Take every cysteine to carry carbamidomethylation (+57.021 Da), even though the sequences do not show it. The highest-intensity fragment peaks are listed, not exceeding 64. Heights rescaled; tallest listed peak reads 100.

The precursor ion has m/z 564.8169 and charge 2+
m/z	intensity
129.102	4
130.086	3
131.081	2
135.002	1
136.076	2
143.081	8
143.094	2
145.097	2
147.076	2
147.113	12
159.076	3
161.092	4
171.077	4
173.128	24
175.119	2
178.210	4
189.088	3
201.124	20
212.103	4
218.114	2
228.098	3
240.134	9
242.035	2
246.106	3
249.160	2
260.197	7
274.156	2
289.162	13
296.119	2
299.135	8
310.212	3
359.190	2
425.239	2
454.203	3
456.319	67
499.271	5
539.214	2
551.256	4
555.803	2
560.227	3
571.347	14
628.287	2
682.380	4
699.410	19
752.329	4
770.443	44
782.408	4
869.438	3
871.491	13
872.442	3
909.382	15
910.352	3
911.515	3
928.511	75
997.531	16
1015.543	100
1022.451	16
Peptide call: ISGTAQDPVLK
Certainty: firm, 99%
Alternatives: none close
Modified residues: none
Chemical formula: C49H85N13O17
Theoretical neutral mass: 1127.6186 Da
Cleavages seen: 9 of 10
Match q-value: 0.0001
Species: Trichoplusia ni
Precursor neutral mass: 1127.619 Da
Ions assigned:
1015.543 → y10
928.511 → y9
456.319 → y4
770.443 → y7
173.128 → a2
201.124 → b2
699.410 → y6
997.531 → y10-H2O
571.347 → y5
871.491 → y8
147.113 → y1
240.134 → b3-H2O
260.197 → y2
499.271 → y10-H2O++
129.102 → y1-H2O
682.380 → y6-NH3
159.076 → int(GT)
310.212 → int(PVL)
130.086 → y1-NH3
869.438 → b9
359.190 → b4
425.239 → int(DPVL)
131.081 → int(GT-CO)

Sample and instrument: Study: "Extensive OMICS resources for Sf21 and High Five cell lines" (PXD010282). Species listed for the study: Spodoptera frugiperda and Trichoplusia ni. Conditions of this sample: strain: High Five; material: cells; extract: tryptic peptides, high pH reversed-phase prefractionated; method: MaxQuant Andromeda peak list, HCD FTMS. For digestion, trypsin was used. Charge deconvolution was applied to those fragments whose charge was readable.